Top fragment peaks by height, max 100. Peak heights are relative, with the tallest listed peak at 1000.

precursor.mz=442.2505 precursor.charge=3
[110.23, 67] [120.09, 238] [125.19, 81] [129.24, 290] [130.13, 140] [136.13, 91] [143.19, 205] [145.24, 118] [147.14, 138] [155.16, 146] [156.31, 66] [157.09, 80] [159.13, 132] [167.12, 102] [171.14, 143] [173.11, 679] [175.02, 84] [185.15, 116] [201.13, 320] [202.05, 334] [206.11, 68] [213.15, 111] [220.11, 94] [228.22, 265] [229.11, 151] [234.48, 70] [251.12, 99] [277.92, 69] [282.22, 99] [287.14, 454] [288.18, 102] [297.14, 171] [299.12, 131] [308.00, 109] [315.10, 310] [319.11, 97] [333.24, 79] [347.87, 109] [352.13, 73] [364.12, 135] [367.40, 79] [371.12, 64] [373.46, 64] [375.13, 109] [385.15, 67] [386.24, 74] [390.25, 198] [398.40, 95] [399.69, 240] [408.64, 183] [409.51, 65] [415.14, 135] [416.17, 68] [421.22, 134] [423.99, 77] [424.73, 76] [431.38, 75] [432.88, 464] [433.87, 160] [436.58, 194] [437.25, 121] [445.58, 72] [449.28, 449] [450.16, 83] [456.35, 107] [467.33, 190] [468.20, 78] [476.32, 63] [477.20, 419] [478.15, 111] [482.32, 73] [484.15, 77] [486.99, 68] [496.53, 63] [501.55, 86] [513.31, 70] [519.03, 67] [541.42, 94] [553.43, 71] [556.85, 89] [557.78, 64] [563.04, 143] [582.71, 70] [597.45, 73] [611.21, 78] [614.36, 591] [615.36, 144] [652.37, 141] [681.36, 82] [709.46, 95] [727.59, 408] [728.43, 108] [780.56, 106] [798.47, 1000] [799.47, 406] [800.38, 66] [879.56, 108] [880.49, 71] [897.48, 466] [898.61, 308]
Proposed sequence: LSGGIVAIHSGWK - 99%
PTMs: none; Precursor mass error: -0.2 ppm; Matched intensity: 46%; Cleavages seen: 10 of 12; From protein: Ubiquinone/menaquinone biosynthesis C-methyltransferase UbiE (ubiE, A0AAX3WED8); Organism: Methylorubrum extorquens; Neutral mass: 1323.730 Da; Residues the ladder does not order: L1-S2
Peak annotations:
147.14 y1
333.24 y2
167.12 y2^2
390.25 y3
477.20 y4
614.36 y5
364.12 y6^2
798.47 y7
399.69 y7^2
897.48 y8
449.28 y8^2
563.04 y11^2
201.13 b2
315.10 b4
424.73 b9^2
297.14 b4-18
173.11 a2
287.14 a4
436.58 parent-18^3
110.23 immonium H
159.13 immonium W
478.15 y4 isotope
615.36 y5 isotope
799.47 y7 isotope
898.61 y8 isotope

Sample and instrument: Source organism: Methylorubrum extorquens PA1. Sample conditions: strain: PA1; material: bacterial cells; setting: in planta (Arabidopsis thaliana phyllosphere). Protease for the digest: trypsin. The instrument in this experiment was Orbitrap Fusion; ions were fragmented by HCD. Fragments were measured at unit resolution, so match them within 0.5 m/z.